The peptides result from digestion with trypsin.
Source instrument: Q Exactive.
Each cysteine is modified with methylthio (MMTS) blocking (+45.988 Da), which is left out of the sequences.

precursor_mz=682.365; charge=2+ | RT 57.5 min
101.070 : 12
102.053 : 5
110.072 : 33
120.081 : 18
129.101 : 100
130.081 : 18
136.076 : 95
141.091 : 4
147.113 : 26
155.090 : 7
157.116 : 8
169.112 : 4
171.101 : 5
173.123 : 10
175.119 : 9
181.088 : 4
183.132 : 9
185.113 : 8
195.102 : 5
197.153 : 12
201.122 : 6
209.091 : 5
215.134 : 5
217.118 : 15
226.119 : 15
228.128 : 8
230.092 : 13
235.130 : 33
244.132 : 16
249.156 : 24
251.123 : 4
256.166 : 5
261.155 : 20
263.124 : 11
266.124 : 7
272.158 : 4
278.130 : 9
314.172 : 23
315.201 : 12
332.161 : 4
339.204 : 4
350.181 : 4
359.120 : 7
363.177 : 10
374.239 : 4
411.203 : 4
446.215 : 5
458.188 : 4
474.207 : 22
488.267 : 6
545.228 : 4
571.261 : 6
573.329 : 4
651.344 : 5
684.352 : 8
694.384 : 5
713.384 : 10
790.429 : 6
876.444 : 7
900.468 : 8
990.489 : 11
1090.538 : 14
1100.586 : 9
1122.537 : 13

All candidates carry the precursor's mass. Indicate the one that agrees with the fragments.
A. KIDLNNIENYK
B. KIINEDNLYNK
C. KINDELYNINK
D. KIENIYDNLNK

KINDELYNINK, listed as C.

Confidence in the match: firm, 99%
Peak labels: 129.101 = y1-18, 136.076 = imm Y, 147.113 = y1, 244.132 = y2-17, 261.155 = y2, 339.204 = b3-17, 359.120 = int. NDE, 374.239 = y3, 651.344 = y5, 713.384 = b6, 876.444 = b7, 990.489 = b8, 1122.537 = y9